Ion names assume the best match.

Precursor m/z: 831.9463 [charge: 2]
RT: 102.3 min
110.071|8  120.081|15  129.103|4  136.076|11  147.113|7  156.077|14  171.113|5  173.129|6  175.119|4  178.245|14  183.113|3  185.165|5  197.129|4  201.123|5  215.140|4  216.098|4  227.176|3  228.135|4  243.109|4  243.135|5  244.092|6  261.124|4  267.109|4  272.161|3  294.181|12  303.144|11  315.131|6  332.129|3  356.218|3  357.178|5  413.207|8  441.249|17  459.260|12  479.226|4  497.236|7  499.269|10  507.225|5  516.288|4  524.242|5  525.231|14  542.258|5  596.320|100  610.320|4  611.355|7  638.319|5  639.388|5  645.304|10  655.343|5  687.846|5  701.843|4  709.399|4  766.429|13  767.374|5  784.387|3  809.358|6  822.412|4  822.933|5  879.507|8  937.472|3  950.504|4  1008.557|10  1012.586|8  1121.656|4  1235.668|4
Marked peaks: y1 +H (156.08), y2 +F (303.14), y4 +PV (499.27), y5 +P (596.32), y6 +L (709.40), y7 +G (766.43), y8 +I (879.51), y9 +E (1008.56), y10 +I (1121.66), y11 +N (1235.67), b2 +LG (171.11), b4 +EG (357.18), b6 +AN (542.26), b7 +I (655.34), b8 +E (784.39), b6-H2O (524.24), b6-NH3 (525.23), b7-NH3 (638.32), b10-NH3 (937.47), a3 (272.16), parent-H2O(2+) (822.93), PV internal (197.13), IE-CO internal (215.14), NI internal (228.14), GAN internal (243.11), IE internal (243.14), GEG internal (244.09), PPV internal (294.18), GEGA internal (315.13), IEI internal (356.22), PPVF internal (441.25), immonium H (110.07), immonium F (120.08)
Call: LGEGANIEIGLPPVFH [confident]
Mods: none
Precursor mass error: +0.2 ppm
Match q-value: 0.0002
Source protein: Carbon monoxide dehydrogenase/acetyl-CoA synthase subunit beta (P27989)
Protein's organism: Moorella thermoacetica
Neutral mass: 1661.878 Da
Termini: one end was not made by the enzyme

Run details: Sample origin: Moorella thermoacetica ATCC 39073. Peptides were generated by digestion with trypsin. Fragment spectra were generated by HCD and measured on Orbitrap Fusion Lumos.